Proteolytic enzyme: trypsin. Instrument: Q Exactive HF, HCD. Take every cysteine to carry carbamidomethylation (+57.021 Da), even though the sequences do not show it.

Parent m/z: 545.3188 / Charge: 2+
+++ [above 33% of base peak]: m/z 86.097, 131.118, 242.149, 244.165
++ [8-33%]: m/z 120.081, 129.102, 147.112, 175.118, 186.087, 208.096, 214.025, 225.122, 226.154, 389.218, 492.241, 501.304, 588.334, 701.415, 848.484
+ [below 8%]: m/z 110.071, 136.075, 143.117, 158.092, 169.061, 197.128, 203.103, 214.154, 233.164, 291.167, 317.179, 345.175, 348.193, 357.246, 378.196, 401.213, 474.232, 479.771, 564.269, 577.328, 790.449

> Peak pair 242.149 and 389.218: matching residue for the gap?
With a residue mass of 147.068, phenylalanine (F) matches the gap of 147.069.

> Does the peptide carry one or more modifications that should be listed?
No, none.

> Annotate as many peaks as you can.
{"147.112": "y1+", "244.165": "y2+", "357.246": "y3+", "501.304": "y5+", "588.334": "y6+", "701.415": "y7+", "848.484": "y8+", "242.149": "b2+", "389.218": "b3+", "129.102": "y1-H2O+", "226.154": "y2-H2O+", "479.771": "y9-H2O++", "225.122": "b2-NH3+", "214.154": "a2+", "345.175": "internal ISSG", "348.193": "internal FIS", "86.097": "imm. L/I", "120.081": "imm. F"}

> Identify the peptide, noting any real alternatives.
LQFISSGLPK
Confidence: 99%
Also possible: nothing close

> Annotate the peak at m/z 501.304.
m/z: 501.304 | Ion: y5+ | Description: the last 5 residues (SGLPK), charge 1+

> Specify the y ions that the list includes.
y1, y2, y3, y5, y6, y7 and y8.